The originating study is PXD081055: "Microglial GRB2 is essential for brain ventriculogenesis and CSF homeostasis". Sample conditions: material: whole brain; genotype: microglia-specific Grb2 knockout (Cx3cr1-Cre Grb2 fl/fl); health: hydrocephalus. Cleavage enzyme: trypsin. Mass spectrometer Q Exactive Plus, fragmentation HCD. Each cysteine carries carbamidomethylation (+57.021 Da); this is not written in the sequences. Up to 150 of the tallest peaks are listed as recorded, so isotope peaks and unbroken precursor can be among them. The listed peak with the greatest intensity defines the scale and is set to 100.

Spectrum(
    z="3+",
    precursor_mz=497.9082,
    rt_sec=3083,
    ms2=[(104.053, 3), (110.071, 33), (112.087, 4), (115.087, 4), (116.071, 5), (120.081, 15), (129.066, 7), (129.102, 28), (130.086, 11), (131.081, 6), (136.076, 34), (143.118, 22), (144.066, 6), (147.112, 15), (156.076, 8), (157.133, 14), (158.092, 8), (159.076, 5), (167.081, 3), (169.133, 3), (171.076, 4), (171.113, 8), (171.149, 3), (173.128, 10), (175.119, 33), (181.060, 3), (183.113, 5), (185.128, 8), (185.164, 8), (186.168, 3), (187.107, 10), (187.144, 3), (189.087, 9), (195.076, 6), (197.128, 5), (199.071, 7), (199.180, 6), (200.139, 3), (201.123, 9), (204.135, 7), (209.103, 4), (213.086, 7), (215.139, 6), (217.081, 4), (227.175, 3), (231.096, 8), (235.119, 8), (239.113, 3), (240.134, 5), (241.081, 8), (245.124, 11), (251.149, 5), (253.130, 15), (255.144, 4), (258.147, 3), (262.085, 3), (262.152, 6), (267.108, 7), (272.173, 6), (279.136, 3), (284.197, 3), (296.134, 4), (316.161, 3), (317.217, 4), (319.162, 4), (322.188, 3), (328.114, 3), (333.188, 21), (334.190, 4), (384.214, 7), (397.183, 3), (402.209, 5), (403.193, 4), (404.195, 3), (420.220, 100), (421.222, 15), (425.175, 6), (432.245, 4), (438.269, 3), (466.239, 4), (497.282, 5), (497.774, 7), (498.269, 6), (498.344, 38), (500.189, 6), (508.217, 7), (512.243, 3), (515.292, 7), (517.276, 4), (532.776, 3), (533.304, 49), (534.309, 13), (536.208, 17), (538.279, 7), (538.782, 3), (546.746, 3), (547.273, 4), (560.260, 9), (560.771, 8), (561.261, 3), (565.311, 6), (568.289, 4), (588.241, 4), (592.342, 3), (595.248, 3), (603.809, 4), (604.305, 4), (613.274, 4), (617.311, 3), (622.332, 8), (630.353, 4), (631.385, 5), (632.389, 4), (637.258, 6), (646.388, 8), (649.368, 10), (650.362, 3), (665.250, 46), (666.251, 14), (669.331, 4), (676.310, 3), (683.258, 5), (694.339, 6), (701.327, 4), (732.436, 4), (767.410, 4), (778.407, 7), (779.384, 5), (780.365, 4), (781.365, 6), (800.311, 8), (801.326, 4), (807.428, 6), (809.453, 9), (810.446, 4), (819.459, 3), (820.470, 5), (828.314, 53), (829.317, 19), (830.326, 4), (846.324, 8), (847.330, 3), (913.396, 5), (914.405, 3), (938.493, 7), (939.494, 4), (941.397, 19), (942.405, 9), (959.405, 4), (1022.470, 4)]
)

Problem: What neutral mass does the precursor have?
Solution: First m/z − 1.00728, then × 3: 1490.703 Da.

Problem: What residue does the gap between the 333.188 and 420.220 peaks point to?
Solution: A difference of 87.032 is observed; it matches serine (S), residue mass 87.032.

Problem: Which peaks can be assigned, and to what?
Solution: 110.071 [imm(H)], 112.087 [imm(R-NH3)], 131.081 [internal SA-CO], 136.076 [imm(Y)], 158.092 [y_1-NH3], 159.076 [internal SA], 173.128 [internal LS-CO], 175.119 [y_1], 183.113 [internal LS-H2O], 199.180 [internal LL-CO], 201.123 [internal LS], 209.103 [internal AH], 227.175 [internal LL], 231.096 [a_2], 239.113 [internal HE-CO], 241.081 [b_2-H2O], 245.124 [y_2-NH3], 258.147 [y_5-H2O^2], 262.152 [y_2], 267.108 [internal HE], 296.134 [internal SAH], 316.161 [y_3-NH3], 328.114 [b_3-H2O], 333.188 [y_3], 334.190 [y_3 13C], 402.209 [y_4-H2O], 403.193 [y_4-NH3], 420.220 [y_4], 421.222 [y_4 13C], 425.175 [internal ESAH], 515.292 [y_5-H2O], 533.304 [y_5], 534.309 [y_5 13C], 536.208 [b_5-H2O], 538.279 [y_9^2], 538.782 [y_9^2 13C], 617.311 [y_11^2], 646.388 [y_6], 665.250 [b_6-H2O], 666.251 [b_6-H2O 13C], 683.258 [b_6], 809.453 [y_7], 828.314 [b_7-H2O], 829.317 [b_7-H2O 13C], 830.326 [b_7-H2O 13C2], 846.324 [b_7], 847.330 [b_7 13C], 938.493 [y_8], 939.494 [y_8 13C], 941.397 [b_8-H2O], 942.405 [b_8-H2O 13C], 959.405 [b_8]

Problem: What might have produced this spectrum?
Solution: EESAHEYLLSASR 99%
Further peaks fit a co-eluting peptide: DTEGFQIGK (2+), giving 147.112 [y_1], 204.135 [y_2], 217.081 [b_2], 317.217 [y_3], 592.342 [y_5], 649.368 [y_6], 778.407 [y_7]